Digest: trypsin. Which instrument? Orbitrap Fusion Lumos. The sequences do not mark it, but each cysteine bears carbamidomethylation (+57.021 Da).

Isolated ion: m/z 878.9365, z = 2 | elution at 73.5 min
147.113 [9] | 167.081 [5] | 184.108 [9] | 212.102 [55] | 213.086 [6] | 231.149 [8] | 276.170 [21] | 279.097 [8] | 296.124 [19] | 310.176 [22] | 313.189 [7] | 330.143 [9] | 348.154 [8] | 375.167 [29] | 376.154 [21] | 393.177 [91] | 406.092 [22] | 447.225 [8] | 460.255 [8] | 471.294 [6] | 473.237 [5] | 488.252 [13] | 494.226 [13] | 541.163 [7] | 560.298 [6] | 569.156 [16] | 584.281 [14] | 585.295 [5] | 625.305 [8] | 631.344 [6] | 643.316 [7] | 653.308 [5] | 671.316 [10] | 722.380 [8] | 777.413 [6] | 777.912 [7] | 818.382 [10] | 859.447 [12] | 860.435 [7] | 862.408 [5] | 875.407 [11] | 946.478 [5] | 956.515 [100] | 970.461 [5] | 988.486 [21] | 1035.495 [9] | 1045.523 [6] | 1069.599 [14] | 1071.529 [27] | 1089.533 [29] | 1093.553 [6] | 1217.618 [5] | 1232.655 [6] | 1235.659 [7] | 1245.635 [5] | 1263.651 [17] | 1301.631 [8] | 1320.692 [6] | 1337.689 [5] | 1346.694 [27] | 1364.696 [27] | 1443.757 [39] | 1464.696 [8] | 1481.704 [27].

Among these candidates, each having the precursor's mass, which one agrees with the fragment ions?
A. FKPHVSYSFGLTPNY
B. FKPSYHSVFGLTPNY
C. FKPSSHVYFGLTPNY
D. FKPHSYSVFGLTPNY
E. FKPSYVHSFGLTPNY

Answer: E, FKPSYVHSFGLTPNY.

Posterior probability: 99%
Assigned peaks: b2 = 276.17, y2-NH3 = 279.10, y2 = 296.12, KPS internal = 313.19, PSY-H2O internal = 330.14, PSY internal = 348.15, y3-H2O = 375.17, y3-NH3 = 376.15, y3 = 393.18, PSYV internal = 447.23, b4 = 460.26, y4 = 494.23, PSYVH internal = 584.28, PSYVHS internal = 671.32, b6 = 722.38, b7 = 859.45, b8 = 946.48, y9 = 1035.50, b9 = 1093.55, a11 = 1235.66, b11-H2O = 1245.64, b11 = 1263.65, b12-H2O = 1346.69, b12 = 1364.70, y13 = 1481.70